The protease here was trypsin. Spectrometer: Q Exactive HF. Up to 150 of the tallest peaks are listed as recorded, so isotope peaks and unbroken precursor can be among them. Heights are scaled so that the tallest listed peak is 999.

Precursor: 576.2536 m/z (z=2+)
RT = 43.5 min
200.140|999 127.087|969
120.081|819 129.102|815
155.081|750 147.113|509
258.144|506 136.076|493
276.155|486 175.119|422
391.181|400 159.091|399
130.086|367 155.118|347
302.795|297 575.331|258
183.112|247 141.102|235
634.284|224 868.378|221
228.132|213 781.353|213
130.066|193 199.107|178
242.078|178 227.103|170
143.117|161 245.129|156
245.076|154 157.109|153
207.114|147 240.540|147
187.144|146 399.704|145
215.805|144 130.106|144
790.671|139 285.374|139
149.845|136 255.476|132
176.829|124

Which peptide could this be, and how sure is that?
GPESFGWDEK (prob. 0.99)

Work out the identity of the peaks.
a2+: 127.09
imm. F: 120.08
y1-H2O+: 129.10
b2+: 155.08
y1+: 147.11
y2-H2O+: 258.14
y2+: 276.16
y3+: 391.18
imm. W: 159.09
y1-NH3+: 130.09
y5+: 634.28
y7+: 868.38
y6+: 781.35
internal-PE-CO: 199.11
internal-PE: 227.10
internal-DE: 245.08
y1-H2O+ M+1: 130.11

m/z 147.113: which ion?
That peak, m/z 147.113, is y1+: the last residue (K), charge 1+.

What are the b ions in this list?
b2.